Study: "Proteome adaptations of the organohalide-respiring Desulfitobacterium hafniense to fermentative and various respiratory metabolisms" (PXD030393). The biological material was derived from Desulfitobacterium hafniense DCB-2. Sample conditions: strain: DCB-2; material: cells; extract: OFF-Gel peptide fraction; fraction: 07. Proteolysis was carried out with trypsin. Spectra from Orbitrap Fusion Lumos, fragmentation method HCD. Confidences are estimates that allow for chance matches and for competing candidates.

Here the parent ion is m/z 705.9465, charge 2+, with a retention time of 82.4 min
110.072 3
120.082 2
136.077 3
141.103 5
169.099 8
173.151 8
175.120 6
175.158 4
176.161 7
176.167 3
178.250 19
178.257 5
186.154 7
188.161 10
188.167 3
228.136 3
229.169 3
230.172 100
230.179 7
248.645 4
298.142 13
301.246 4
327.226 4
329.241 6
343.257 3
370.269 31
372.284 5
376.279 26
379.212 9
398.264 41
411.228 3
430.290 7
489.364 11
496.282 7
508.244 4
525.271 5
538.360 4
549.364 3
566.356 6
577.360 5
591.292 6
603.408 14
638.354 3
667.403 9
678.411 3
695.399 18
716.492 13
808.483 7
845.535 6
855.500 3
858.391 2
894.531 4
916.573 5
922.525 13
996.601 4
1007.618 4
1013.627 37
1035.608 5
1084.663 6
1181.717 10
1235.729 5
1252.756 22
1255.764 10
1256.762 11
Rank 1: [TMT6plex]-PAPAELNLK[TMT6plex], probability 99%
PTMs: a TMT 6/10/11-plex tag on the N-terminus and a TMT 6/10/11-plex tag on K9 | Formula: C59[13C]8H113N13[15N]2O17 | Mass error: +9.7 ppm | Bond coverage: 8 of 8 | Protein match: Acetolactate synthase (Dhaf_2482, B8FU96) | Organism: Desulfitobacterium hafniense
Peaks accounted for: 230.17 cleaved tag | 298.14 int PAE | 327.23 b1 | 370.27 a2 | 376.28 y1 | 398.26 b2 | 411.23 int PAEL | 489.36 y2 | 525.27 int PAELN | 538.36 a4 | 566.36 b4 | 603.41 y3 | 638.35 int PAELNL | 667.40 a5 | 695.40 b5 | 716.49 y4 | 808.48 b6 | 845.54 y5 | 894.53 a7 | 916.57 y6 | 922.53 b7 | 996.60 y7-NH3 | 1007.62 a8 | 1013.63 y7 | 1035.61 b8 | 1084.66 y8